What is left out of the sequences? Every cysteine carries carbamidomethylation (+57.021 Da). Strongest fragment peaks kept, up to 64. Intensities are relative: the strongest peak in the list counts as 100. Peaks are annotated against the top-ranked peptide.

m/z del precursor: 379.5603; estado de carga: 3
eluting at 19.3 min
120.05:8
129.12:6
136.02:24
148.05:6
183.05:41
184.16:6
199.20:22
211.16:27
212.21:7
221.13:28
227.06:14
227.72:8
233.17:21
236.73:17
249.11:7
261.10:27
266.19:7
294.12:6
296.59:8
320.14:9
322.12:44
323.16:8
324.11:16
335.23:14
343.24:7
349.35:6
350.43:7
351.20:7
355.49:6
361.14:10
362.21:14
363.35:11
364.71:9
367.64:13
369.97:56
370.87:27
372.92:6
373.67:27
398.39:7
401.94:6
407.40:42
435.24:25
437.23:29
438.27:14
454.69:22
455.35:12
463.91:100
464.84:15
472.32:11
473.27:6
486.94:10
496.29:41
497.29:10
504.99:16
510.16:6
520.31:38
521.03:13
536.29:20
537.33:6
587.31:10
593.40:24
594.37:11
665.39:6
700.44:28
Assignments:
* 335.23 = y3
* 472.32 = y4
* 236.73 = y4²⁺
* 587.31 = y5
* 294.12 = y5²⁺
* 700.44 = y6
* 407.40 = y7²⁺
* 463.91 = y8²⁺
* 520.31 = y9²⁺
* 211.16 = b2
* 324.11 = b3
* 437.23 = b4
* 665.39 = b6
* 401.94 = b7²⁺
* 129.12 = y1-H2O
* 486.94 = b9-H2O²⁺
* 183.05 = a2
* 373.67 = prec-H2O³⁺
Best candidate: PLIILDHSTK (firm, 99%)
Modified residues: none
Calculated mass: 1135.6601 Da
Bonds covered: 7 of 9
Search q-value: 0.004
Observed mass: 1135.659 Da
Order not shown by the fragments: S8-K10

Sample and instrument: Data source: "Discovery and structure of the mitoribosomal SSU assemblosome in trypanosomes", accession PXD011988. Organism: Trypanosoma brucei brucei TREU927. The sample: strain: TREU927; material: affinity-purified mitoribosomal small subunit assembly intermediate. Cleaved with trypsin. Mass spectrometer used: LTQ Orbitrap Elite. Low-resolution MS/MS; allow 0.5 m/z on fragment masses.